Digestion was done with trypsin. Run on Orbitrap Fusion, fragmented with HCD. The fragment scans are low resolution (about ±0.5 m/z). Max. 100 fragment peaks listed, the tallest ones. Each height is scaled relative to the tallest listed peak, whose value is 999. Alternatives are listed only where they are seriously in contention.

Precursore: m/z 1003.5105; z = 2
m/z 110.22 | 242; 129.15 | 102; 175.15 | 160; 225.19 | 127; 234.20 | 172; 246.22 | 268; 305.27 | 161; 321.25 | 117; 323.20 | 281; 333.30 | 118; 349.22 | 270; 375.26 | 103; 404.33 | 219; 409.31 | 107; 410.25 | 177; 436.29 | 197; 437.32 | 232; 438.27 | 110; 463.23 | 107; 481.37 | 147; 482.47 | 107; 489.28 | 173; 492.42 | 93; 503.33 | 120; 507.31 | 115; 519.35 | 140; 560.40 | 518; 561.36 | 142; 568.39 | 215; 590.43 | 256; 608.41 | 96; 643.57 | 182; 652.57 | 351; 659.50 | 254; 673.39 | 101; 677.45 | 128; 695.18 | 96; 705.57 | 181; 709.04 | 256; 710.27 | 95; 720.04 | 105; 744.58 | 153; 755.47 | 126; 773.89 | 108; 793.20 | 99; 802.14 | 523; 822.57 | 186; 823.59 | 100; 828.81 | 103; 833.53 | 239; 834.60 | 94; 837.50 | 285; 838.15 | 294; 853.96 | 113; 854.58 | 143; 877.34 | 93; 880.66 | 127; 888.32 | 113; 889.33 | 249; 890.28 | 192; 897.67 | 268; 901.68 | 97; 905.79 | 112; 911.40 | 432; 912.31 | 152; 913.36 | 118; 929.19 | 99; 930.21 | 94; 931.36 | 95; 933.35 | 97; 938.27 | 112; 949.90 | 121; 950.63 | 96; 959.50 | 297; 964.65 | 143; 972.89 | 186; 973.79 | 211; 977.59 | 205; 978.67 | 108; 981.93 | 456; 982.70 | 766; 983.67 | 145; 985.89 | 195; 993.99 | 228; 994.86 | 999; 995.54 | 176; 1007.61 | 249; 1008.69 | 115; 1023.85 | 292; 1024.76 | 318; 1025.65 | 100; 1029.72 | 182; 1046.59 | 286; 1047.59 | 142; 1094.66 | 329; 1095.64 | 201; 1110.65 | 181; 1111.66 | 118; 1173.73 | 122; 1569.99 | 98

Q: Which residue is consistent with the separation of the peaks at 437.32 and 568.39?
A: The step is 131.07; methionine (M) has residue mass 131.04 and matches it.

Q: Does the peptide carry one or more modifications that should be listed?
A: No, none to report.

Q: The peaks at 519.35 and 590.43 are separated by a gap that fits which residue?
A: Gap 71.08: alanine (A), residue mass 71.04.

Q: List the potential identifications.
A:
1. VSLHMHQGSPTQIADAVSK - 99%

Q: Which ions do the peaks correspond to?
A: 110.22 Imm-H, 129.15 y1-H2O, 234.20 y2, 333.30 y3, 404.33 y4, 409.31 a4, 437.32 b4, 519.35 y5, 568.39 b5, 590.43 y6, 652.57 b12++, 677.45 a6, 720.04 y14++, 802.14 b15++, 833.53 b7, 834.60 b7 13C, 853.96 y16++, 959.50 b9-H2O, 977.59 b9, 978.67 b9 13C, 994.86 p-H2O++, 1029.72 y10, 1173.73 y12

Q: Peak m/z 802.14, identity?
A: The peak at m/z 802.14 is the ion b15++, which here means the first 15 residues (VSLHMHQGSPTQIAD), charge 2+.